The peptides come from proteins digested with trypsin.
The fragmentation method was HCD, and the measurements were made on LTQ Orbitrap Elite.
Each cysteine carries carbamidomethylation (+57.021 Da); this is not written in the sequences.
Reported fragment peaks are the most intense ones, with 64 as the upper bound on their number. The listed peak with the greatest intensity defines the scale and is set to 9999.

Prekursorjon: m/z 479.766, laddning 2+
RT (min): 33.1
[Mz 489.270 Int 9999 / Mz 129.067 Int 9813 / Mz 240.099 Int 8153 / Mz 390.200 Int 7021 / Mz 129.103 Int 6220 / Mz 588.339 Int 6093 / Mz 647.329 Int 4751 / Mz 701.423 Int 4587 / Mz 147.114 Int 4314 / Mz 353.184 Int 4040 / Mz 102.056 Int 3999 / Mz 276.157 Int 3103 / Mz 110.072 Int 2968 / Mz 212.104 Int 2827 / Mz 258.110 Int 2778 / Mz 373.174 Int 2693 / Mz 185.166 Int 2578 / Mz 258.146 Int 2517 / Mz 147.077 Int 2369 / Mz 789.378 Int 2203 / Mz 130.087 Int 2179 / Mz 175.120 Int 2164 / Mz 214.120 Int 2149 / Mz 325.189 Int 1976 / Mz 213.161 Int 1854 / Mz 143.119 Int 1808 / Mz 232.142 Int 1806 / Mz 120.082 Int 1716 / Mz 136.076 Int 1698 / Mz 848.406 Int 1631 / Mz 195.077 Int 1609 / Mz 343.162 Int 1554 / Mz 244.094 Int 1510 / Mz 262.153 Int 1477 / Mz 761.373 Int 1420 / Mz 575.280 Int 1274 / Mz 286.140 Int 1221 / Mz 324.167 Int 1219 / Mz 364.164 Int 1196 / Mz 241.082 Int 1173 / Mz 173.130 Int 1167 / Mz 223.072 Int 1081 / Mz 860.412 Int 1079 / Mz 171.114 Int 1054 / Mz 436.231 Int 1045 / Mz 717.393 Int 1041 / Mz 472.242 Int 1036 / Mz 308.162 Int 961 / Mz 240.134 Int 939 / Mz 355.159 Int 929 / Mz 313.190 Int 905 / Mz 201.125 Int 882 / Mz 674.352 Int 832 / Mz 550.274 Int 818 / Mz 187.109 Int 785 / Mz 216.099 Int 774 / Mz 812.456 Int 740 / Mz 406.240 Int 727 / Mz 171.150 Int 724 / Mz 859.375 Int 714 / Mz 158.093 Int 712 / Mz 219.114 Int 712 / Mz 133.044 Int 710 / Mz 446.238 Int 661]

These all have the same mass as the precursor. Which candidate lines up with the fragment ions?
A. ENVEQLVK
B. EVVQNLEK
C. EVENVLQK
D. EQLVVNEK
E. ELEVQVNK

Candidate D.

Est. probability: 0.99
Matched peaks: y1 147.114, y2 276.157, y3 390.200, y4 489.270, y5 588.339, y6 701.423, b2 258.110, y1-H2O 129.103, y1-NH3 130.087, y2-H2O 258.146, y3-NH3 373.174, y4-NH3 472.242, y7-NH3 812.456, y7-H2O²⁺ 406.240, b2-H2O 240.099, b2-NH3 241.082, b3-H2O 353.184, a1 102.056, int LV-CO 185.166, int LV 213.161, int VN 214.120, int NE-CO 216.099, int NE 244.094, int VVN 313.190, int VNE 343.162